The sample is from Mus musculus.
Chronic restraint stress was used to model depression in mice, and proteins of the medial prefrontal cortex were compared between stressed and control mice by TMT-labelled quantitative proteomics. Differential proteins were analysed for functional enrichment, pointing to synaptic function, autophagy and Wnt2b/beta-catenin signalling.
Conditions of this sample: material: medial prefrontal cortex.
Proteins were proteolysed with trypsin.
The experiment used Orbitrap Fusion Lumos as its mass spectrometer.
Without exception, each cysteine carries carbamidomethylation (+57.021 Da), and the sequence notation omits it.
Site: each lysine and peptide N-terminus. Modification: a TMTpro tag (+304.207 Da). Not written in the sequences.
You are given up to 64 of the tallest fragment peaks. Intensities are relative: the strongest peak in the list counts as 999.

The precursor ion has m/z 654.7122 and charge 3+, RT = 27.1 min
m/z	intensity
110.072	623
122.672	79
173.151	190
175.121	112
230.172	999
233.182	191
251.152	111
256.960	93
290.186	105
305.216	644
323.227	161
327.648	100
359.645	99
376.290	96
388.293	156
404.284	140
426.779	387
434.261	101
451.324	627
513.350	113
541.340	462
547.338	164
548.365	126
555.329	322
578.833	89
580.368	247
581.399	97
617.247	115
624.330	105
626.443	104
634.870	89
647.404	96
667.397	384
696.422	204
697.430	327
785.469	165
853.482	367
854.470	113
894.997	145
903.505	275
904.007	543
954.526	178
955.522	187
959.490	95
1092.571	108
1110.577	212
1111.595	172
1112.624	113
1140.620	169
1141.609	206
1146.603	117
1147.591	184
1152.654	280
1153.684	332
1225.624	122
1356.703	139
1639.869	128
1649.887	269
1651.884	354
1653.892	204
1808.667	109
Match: KDQEWSEK
Match confidence: 0.99
Modified residues: only the fixed ones
Formula: C69[13C]21H143N15[15N]6O26
Calculated mass: 1961.1040 Da
Bond coverage: 6 of 7
Protein match: Golgin subfamily A member 1 (Golga1, Q9CW79)
Protein's organism: Mus musculus
Precursor neutral mass: 1961.115 Da
Stretches of unproven order: Q3-E4
Identified fragments:
305.22,intact tag
426.78,b2^2+
451.32,y1
555.33,b4^2+
580.37,y2
667.40,y3
853.48,y4
1092.57,y6-18
1110.58,y6
1225.62,y7